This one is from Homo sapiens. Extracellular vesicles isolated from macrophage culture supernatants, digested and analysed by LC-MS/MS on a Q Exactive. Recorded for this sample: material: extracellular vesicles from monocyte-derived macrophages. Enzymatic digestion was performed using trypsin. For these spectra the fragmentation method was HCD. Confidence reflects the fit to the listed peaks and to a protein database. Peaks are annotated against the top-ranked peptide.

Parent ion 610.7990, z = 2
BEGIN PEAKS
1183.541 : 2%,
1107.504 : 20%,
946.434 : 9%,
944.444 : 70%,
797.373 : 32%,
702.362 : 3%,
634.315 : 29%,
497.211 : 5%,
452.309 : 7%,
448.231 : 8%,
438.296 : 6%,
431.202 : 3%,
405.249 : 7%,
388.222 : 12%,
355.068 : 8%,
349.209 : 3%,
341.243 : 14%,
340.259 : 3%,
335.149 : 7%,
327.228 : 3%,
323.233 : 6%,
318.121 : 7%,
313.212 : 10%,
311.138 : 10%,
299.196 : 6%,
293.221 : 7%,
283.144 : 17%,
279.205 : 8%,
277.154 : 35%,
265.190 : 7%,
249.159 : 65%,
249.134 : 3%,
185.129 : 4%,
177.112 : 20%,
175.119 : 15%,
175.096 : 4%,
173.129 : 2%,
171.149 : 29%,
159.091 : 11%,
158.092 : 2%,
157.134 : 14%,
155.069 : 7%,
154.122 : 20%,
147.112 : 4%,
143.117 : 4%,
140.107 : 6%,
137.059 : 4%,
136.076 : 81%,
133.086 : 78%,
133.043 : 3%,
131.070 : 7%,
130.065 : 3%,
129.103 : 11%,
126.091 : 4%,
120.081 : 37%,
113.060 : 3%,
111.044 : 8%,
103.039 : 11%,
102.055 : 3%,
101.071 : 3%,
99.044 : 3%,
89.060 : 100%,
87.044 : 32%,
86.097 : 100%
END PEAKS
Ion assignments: y1 +R = 175.119; y2 +C[Carbamidomethyl] = 335.149; y3 +L = 448.231; y4 +W = 634.315; y5 +Y = 797.373; y6 +F = 944.444; y7 +Y = 1107.504; b2 +IY = 277.154; y1-NH3 = 158.092; y2-NH3 = 318.121; y3-NH3 = 431.202; a2 = 249.159; int YF-CO = 283.144; int YF = 311.138; imm(L/I) = 86.097; imm(F) = 120.081; imm(C(cam)) = 133.043; imm(Y) = 136.076; imm(W) = 159.091
Shortlist:
1) IYFYWLC[Carbamidomethyl]R, likely
2) IYFYWIC[Carbamidomethyl]R, long shot
Precursor neutral mass: 1219.583 Da